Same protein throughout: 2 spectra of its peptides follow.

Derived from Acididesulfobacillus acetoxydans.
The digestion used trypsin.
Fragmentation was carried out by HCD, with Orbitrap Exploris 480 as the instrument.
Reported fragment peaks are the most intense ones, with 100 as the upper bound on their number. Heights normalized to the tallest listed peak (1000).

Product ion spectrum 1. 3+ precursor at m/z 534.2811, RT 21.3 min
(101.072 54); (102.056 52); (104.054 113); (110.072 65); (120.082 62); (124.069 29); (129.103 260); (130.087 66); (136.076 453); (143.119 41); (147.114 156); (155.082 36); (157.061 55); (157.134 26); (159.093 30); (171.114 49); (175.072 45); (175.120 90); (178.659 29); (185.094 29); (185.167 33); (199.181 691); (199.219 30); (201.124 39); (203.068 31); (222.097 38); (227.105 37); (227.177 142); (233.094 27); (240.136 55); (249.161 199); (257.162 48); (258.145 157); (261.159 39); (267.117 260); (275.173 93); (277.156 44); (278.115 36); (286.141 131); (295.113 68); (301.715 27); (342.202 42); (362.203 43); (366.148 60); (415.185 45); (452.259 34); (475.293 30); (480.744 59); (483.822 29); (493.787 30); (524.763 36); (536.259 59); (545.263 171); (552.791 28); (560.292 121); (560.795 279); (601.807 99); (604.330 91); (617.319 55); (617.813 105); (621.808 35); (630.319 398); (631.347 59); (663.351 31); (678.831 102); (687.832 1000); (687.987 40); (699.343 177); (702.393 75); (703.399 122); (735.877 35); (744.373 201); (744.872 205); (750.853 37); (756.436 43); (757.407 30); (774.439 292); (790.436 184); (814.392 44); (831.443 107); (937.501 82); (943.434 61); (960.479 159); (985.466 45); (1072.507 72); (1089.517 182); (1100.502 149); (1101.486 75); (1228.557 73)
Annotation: 101.072 Imm-Q, 102.056 Imm-E, 129.103 y1-18, 130.087 y1-17, 143.119 internal-GL-28, 147.114 y1, 171.114 internal-GL, 199.181 a2, 227.177 b2, 257.162 y2-18, 258.145 y2-17, 275.173 y2, 286.141 internal-LDG, 342.202 b3, 415.185 internal-DGLE, 480.744 y8(2+), 536.259 y9-18(2+), 545.263 y9(2+), 601.807 y10(2+), 621.808 y11-17(2+), 630.319 y11(2+), 678.831 y12-18(2+), 687.832 y12(2+), 702.393 y6, 744.373 y13(2+), 744.872 y13(2+) iso1, 831.443 y7, 960.479 y8, 1072.507 y9-17, 1089.517 y9
Matches: {"LLDGLEEEARAEQK": "99%"}
Probably co-isolated: MYAVIETGGK (2+, m/z 534.78): 261.159 y3, 295.113 b2, 362.203 y4, 366.148 b3, 604.330 y6, 703.399 y7, 774.439 y8, 937.501 y9

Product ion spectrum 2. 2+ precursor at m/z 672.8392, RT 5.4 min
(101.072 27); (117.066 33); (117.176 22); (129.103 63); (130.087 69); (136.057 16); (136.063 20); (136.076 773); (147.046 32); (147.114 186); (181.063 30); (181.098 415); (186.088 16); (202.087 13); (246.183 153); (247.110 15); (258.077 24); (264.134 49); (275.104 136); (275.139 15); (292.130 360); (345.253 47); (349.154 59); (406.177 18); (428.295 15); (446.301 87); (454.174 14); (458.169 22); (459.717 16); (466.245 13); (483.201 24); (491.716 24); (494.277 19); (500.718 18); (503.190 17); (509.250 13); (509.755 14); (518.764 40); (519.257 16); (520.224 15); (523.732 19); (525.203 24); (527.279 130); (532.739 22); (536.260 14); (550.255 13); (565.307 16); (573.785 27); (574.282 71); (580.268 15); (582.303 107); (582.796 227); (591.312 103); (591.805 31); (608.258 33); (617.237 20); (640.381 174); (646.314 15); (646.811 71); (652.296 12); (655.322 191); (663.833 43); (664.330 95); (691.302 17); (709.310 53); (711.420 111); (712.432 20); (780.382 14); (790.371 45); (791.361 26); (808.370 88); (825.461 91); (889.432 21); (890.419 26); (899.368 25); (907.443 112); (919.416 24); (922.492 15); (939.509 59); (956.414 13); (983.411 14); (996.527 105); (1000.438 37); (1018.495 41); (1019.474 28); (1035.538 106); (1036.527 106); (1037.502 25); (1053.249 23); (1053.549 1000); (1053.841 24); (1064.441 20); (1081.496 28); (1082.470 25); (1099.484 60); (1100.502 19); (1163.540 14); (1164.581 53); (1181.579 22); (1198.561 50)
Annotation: 101.072 Imm-Q, 129.103 y1-18, 130.087 y1-17, 136.076 Imm-Y, 147.114 y1, 186.088 internal-QG, 246.183 y2, 264.134 a2, 275.104 b2-17, 292.130 b2, 345.253 y3, 349.154 b3, 406.177 b4, 428.295 y4-18, 446.301 y4, 491.716 b10-18(2+), 500.718 b10(2+), 503.190 b5-17, 518.764 y11-17(2+), 520.224 b5, 527.279 y11(2+), 550.255 b11(2+), 582.303 y12-18(2+), 582.796 y12-17(2+), 591.312 y12(2+), 617.237 b6-17, 640.381 y6, 663.833 precursor-18(2+), 664.330 precursor-17(2+), 711.420 y7, 825.461 y8, 899.368 b9, 922.492 y9-17, 939.509 y9, 983.411 b10-17, 996.527 y10, 1000.438 b10, 1035.538 y11-18, 1036.527 y11-17, 1053.549 y11, 1081.496 b11-18, 1082.470 b11-17, 1099.484 b11, 1164.581 y12-17, 1198.561 b12
Matches: {"YQGGNNAGHTVVK": "99%"}

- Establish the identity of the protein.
  Adenylosuccinate synthetase (purA, A0A8S0WE23).

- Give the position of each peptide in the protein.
  YQGGNNAGHTVVK (33-45), LLDGLEEEARAEQK (111-124).

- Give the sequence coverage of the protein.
  Of 427 residues, they cover 27 (6%).